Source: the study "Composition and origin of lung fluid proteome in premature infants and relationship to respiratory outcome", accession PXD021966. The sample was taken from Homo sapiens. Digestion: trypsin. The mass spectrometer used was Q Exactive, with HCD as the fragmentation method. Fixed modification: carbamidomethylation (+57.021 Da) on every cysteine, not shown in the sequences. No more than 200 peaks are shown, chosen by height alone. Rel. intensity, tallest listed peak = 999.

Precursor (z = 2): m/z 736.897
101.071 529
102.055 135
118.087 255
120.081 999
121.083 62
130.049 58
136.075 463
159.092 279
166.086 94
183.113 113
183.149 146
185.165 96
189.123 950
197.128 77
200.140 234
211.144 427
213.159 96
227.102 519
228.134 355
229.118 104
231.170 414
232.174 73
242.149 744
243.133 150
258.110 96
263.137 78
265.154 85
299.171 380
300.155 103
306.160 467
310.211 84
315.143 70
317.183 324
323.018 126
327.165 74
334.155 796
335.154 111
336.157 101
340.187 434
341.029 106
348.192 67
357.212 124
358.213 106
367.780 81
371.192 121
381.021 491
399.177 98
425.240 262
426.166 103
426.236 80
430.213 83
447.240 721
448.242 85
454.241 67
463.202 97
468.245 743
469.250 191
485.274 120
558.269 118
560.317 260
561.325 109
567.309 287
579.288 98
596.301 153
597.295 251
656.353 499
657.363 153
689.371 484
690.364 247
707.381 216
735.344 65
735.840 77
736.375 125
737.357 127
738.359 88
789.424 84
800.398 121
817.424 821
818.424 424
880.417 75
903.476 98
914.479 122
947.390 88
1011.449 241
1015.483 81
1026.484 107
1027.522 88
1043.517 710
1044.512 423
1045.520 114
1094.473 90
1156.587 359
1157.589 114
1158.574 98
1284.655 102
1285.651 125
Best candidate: WFLLEQPEIQVA
Posterior probability: 99%
Molecular formula: C71H105N15O19
Share of listed intensity explained: 65%
Bonds covered: 9 of 11
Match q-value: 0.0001
From protein: Alpha-2-antiplasmin (SERPINF2, P08697)
Protein positions: 277-288
Observed mass: 1471.779 Da
Peptide ends: one end was not made by the enzyme
Fragment matches: 189.12 (y2), 317.18 (y3), 656.35 (y6), 334.16 (b2), 447.24 (b3), 560.32 (b4), 689.37 (b5), 817.42 (b6), 914.48 (b7), 1043.52 (b8), 1156.59 (b9), 1284.66 (b10), 299.17 (y3-H2O), 300.16 (y3-NH3), 800.40 (b6-NH3), 1026.48 (b8-NH3), 306.16 (a2), 789.42 (a6), 200.14 (int QV-CO), 227.10 (int PE), 228.13 (int QV), 242.15 (int IQ), 243.13 (int LE), 258.11 (int EQ), 340.19 (int PEI), 371.19 (int LEQ), 468.25 (int LEQP), 101.07 (immonium Q), 102.06 (immonium E), 120.08 (immonium F), 159.09 (immonium W), 121.08 (immonium F isotope), 448.24 (b3 isotope), 469.25 (int LEQP isotope), 561.33 (b4 isotope), 657.36 (y6 isotope), 818.42 (b6 isotope), 1044.51 (b8 isotope), 1045.52 (b8 2nd isotope), 1157.59 (b9 isotope), 1285.65 (b10 isotope)